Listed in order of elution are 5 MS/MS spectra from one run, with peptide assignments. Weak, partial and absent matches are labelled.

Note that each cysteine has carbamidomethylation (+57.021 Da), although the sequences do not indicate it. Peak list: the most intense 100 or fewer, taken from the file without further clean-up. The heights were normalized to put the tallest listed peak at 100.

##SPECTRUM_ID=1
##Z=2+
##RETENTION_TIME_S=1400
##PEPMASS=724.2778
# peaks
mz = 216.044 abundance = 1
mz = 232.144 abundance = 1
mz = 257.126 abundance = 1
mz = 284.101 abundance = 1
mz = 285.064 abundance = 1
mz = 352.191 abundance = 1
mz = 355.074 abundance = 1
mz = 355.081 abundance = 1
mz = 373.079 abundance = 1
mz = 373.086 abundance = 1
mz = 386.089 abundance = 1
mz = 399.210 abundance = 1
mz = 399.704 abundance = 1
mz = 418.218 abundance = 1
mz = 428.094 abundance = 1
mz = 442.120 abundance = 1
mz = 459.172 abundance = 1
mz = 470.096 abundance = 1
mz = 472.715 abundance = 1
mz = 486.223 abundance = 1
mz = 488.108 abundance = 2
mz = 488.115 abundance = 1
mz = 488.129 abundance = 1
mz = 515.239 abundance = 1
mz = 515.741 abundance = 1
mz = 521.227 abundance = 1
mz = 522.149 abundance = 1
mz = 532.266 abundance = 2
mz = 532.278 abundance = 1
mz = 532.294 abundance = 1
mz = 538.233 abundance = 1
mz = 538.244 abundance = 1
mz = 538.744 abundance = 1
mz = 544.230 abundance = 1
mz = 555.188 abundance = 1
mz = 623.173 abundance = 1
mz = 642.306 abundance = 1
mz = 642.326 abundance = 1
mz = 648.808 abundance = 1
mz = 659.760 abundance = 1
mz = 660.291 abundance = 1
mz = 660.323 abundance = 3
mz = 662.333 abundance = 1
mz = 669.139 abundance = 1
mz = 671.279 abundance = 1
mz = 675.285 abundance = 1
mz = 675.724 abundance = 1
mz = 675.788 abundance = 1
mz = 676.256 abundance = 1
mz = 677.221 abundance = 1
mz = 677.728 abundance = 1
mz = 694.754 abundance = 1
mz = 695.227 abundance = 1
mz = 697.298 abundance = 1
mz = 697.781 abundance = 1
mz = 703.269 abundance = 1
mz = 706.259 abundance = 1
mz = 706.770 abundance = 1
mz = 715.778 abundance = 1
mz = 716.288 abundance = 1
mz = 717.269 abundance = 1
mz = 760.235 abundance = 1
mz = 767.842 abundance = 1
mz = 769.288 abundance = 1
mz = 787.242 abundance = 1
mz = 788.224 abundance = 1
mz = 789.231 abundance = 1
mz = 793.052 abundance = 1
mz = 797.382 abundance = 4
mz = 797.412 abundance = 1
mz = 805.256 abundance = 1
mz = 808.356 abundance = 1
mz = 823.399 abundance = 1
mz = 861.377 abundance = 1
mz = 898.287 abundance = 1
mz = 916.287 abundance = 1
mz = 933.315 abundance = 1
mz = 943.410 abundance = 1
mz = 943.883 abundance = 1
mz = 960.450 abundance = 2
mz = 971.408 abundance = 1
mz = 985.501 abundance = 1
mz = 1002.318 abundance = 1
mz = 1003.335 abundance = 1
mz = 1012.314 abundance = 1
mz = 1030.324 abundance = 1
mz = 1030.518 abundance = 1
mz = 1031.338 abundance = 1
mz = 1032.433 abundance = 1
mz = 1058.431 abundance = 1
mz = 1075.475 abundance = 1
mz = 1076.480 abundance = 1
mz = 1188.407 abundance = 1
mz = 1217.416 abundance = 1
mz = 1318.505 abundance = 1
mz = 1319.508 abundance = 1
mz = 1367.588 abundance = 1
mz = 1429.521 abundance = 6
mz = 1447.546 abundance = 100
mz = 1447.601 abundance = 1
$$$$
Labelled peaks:
ion	m/z
y2 +GR	232.144
y3 +W	418.218
y4 +N	532.266
y5 +Q	660.323
y6 +H	797.382
y7 +Y	960.450
y8 +D	1075.475
y8^2	538.244
y9 +Y(+79.97)	1318.505
y9^2	659.760
b2 +(+42.01)-SY(+79.97)	373.079
b3 +D	488.108
b5 +YH	788.224
b6 +Q	916.287
b7 +N	1030.324
y4-17	515.239
b2-18	355.074
b3-18	470.096
b6-18	898.287
b7-18	1012.314
a5	760.235
precursor-98^2	675.285
precursor	1447.546
imm. Y(ph)	216.044
precursor-98^2+i	675.788
b5+i	789.231
y8+i	1076.480
y9+i	1319.508
Top hit: (+42.01)-SY(+79.97)DYHQNWGR (strong)

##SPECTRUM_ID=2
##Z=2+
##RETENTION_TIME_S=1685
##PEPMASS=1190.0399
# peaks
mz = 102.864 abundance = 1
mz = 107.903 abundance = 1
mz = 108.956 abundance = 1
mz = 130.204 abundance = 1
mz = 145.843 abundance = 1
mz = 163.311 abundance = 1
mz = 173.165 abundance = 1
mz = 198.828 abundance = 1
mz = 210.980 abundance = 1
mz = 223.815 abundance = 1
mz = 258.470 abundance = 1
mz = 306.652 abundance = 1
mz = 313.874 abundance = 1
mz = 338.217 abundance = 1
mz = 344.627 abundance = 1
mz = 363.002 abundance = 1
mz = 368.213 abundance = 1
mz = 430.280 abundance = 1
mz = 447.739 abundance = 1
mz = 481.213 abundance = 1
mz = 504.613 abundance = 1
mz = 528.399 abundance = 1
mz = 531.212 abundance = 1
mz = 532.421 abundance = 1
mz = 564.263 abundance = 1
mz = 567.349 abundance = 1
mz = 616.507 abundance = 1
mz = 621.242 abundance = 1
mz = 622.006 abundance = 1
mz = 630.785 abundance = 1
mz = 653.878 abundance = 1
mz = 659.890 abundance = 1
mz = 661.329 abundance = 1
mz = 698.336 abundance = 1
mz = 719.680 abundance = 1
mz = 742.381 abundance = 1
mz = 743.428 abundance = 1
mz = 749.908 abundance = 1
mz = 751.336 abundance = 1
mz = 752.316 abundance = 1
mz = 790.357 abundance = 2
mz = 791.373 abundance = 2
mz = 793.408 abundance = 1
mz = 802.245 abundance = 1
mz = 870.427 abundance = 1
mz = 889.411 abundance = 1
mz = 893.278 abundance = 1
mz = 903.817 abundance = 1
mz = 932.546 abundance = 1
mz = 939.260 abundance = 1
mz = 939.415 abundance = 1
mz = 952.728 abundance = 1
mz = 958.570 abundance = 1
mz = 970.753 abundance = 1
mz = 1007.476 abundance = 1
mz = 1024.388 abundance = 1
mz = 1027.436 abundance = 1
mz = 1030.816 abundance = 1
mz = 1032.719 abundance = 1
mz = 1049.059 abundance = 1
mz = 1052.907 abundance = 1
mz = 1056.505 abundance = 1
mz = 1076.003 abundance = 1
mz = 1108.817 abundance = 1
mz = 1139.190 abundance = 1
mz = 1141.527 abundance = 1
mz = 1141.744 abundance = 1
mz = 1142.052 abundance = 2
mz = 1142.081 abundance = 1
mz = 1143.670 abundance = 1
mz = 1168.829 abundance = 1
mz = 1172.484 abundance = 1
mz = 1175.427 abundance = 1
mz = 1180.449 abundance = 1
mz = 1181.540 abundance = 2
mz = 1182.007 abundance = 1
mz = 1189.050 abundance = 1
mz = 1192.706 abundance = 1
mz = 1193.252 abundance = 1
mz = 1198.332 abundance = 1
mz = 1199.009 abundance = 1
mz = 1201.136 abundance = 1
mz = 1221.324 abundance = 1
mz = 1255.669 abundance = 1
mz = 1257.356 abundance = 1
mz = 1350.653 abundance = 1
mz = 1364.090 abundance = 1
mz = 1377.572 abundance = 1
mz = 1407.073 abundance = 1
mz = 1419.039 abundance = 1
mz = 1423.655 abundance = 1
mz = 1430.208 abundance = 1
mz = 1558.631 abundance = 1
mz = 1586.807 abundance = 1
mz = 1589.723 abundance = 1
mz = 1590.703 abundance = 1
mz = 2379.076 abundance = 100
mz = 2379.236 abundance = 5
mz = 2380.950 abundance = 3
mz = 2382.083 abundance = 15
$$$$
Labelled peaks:
ion	m/z
y5	564.263
y7 +PE	790.357
y8 +V	889.411
y12	1255.669
b13	1377.572
b15 +IV	1589.723
b7-18	751.336
b7-17	752.316
b9-18	939.415
precursor-17^2	1181.540
precursor	2379.076
Top hit: NDHLTSTTSS(+79.97)PGVIVPESSENK (very weak); NDHLTSTTS(+79.97)SPGVIVPESSENK (very weak); NDHLTS(+79.97)TTSSPGVIVPESSENK (very weak)

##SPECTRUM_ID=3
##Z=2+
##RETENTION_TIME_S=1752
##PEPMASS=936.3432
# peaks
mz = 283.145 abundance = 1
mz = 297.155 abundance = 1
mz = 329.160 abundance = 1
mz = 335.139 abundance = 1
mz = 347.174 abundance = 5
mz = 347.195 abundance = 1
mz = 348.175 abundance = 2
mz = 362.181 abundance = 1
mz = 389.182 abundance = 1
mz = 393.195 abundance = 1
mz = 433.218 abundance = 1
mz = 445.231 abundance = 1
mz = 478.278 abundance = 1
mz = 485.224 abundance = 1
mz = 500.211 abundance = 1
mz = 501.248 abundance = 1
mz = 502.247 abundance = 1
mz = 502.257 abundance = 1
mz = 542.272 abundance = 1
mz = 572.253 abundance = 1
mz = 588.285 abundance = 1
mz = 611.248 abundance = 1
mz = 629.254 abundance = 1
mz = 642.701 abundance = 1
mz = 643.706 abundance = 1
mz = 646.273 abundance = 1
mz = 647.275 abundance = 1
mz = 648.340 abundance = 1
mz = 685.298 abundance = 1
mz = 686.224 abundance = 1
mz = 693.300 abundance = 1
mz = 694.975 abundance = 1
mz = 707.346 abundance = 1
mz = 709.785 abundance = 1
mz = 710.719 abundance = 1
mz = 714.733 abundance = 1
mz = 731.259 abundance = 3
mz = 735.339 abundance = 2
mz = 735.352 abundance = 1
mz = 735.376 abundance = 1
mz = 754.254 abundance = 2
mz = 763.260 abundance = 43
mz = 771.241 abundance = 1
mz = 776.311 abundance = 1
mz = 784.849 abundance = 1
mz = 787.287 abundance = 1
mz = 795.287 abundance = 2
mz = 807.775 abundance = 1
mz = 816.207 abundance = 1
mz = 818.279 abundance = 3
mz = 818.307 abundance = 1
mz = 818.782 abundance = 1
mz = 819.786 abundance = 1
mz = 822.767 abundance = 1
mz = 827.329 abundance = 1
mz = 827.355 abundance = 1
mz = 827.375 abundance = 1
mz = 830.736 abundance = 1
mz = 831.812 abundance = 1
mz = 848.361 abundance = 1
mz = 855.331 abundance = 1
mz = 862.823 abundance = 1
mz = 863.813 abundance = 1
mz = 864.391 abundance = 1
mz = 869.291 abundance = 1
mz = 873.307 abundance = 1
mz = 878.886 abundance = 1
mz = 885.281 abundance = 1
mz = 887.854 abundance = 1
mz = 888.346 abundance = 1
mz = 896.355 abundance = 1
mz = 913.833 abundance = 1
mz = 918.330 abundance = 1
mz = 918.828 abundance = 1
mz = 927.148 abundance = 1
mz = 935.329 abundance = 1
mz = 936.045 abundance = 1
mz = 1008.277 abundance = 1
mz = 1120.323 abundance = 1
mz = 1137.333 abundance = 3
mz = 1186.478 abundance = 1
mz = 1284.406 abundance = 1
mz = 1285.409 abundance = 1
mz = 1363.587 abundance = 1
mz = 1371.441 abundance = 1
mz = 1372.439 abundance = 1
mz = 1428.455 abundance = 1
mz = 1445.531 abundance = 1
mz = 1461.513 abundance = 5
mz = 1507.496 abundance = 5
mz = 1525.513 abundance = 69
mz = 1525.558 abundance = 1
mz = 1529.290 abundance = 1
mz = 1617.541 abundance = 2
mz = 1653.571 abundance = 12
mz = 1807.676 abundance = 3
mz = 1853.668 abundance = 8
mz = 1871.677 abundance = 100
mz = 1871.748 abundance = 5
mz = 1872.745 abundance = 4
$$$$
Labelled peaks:
ion	m/z
y3 +AM(+15.99)R	393.195
y7	1137.333
y8 +F	1284.406
y8^2	642.701
y9 +S	1371.441
y9^2	686.224
y10 +G	1428.455
y10^2	714.733
y11 +P	1525.513
y11^2	763.260
y12 +Q	1653.571
b3 +FAQ	347.174
b5 +PG	501.248
b6 +S	588.285
b7 +F	735.352
b8 +E	864.391
y7-17	1120.323
y11-64	1461.513
y11-18	1507.496
y11-64^2	731.259
y11-18^2	754.254
y12-18^2	818.279
b3-18	329.160
precursor	1871.677
AQP internal	297.155
PGSF internal	389.182
b3+i	348.175
y12-18^2+i	818.782
y9+i	1372.439
Top hit: FAQPGSFEY(+79.97)EY(+79.97)AM(+15.99)R (strong)

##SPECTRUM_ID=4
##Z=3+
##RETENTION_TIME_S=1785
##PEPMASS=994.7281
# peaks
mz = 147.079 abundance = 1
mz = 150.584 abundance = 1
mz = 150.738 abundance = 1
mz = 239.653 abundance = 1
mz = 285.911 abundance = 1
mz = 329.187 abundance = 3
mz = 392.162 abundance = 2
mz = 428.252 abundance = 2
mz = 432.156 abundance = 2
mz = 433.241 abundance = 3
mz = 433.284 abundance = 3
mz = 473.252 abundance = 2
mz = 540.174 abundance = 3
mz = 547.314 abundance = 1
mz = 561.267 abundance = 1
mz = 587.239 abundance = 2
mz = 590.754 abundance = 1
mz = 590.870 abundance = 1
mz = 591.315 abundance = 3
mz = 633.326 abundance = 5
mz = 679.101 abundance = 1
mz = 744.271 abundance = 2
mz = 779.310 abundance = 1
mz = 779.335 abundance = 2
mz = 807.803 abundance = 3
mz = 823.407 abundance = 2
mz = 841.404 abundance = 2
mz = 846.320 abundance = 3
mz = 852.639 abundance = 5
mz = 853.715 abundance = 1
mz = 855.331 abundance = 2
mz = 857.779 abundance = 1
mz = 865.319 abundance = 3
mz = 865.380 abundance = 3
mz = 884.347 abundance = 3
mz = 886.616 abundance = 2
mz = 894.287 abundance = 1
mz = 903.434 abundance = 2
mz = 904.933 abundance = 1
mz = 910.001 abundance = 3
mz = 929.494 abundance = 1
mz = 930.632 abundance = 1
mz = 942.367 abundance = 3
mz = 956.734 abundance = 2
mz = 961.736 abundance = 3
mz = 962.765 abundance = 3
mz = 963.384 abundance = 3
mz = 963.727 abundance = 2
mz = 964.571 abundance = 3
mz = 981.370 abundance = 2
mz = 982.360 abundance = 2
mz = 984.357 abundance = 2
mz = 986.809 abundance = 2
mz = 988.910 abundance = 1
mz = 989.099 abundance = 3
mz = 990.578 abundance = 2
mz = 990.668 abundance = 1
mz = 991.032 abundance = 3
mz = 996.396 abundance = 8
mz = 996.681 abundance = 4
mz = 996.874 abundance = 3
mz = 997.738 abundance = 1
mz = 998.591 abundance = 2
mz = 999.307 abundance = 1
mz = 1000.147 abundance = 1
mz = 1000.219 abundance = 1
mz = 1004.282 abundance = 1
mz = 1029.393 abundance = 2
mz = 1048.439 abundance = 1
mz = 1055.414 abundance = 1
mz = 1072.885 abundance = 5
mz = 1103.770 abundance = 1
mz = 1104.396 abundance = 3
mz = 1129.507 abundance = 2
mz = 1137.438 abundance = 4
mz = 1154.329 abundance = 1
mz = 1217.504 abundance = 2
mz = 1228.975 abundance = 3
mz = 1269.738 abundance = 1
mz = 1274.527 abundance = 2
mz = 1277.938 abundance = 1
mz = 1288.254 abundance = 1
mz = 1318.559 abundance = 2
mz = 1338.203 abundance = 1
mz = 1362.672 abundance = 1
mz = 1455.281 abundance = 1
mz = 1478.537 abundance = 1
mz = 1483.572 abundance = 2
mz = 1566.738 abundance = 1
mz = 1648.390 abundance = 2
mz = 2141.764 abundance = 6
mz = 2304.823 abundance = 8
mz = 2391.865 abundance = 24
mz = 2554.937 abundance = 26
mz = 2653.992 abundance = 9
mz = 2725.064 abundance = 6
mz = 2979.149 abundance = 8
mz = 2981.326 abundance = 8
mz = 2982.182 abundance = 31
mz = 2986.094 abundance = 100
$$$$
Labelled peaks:
ion	m/z
y9	1137.438
y18	2141.764
y19 +Y	2304.823
y20 +S	2391.865
y21 +Y	2554.937
y22 +V	2653.992
y23 +A	2725.064
b4	329.187
b5 +V	428.252
b6 +Y	591.315
b8 +SY	841.404
b11 +SCE	1217.504
b12 +G	1274.527
y14-17^2	846.320
y21-98^2	1228.975
b8-18	823.407
precursor	2982.182
YSCE internal	540.174
Top hit: SAVAVYSYSCEGPEEESEDDS(+79.97)HLEGR (moderate); SAVAVYSYSCEGPEEES(+79.97)EDDSHLEGR (very weak)

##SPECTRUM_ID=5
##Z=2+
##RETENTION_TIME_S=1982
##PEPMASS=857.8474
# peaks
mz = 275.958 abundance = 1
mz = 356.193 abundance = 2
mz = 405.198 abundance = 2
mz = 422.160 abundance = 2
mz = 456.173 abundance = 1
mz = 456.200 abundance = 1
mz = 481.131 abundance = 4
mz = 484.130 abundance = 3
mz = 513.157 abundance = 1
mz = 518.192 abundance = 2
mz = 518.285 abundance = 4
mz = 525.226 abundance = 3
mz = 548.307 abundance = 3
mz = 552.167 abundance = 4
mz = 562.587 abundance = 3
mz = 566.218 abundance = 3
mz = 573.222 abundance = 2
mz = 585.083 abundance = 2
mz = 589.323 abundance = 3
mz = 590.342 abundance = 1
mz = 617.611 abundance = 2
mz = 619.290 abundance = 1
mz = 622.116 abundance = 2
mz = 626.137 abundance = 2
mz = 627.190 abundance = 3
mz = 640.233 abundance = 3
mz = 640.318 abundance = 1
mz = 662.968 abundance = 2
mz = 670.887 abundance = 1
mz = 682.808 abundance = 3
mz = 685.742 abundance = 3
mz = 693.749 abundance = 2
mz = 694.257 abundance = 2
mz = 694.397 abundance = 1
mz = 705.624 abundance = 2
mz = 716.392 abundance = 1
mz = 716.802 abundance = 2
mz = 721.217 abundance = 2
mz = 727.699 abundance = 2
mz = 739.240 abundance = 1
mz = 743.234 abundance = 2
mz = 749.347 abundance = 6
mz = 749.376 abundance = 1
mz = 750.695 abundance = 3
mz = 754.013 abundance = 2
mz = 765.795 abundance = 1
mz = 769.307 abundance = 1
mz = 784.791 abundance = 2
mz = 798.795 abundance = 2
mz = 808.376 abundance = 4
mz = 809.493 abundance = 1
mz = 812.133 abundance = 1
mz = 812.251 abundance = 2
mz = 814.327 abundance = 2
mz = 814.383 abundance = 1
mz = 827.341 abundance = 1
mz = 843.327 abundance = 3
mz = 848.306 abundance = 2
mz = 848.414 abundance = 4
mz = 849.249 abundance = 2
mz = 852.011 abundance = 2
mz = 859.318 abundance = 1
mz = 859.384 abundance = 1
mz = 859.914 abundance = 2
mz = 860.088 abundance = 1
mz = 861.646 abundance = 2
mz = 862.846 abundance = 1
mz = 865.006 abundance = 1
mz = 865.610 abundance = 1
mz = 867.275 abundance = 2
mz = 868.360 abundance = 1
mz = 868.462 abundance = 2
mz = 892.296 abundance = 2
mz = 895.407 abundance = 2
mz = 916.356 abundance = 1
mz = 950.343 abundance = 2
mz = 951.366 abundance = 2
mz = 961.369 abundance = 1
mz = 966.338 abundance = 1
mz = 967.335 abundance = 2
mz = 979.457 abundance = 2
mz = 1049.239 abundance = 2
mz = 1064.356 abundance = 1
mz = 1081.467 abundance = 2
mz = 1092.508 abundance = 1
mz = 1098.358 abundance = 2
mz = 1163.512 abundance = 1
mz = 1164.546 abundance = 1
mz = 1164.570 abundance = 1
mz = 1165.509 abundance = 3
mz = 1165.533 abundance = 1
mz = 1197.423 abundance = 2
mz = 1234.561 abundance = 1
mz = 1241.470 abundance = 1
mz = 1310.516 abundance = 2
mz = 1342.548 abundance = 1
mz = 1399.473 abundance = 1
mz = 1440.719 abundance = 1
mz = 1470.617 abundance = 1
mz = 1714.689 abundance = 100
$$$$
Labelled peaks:
ion	m/z
y3 +EEK	405.198
y4 +L	518.285
y5 +A	589.323
y6 +C	749.347
y7 +V	848.414
y9 +DE	1092.508
y10 +A	1163.512
y11 +A	1234.561
b4	481.131
b5 +A	552.167
b8 +ADE	867.275
b9 +V	966.338
b11 +CA	1197.423
b12 +L	1310.516
b6-98	525.226
b8-98	769.307
b8-18	849.249
b9-98	868.360
b14-98	1470.617
precursor	1714.689
Top hit: S(+79.97)PSEAADEVCALEEK (moderate); SPS(+79.97)EAADEVCALEEK (very weak)

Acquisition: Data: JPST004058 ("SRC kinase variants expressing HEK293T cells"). Sample organism: Homo sapiens. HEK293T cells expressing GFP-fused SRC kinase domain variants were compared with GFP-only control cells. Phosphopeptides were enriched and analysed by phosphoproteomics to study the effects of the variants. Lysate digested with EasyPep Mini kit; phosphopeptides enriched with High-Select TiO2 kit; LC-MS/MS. Experimental condition: strain: HEK293T; material: cell lysate; extract: TiO2 phosphopeptide enrichment. The sample was digested using trypsin.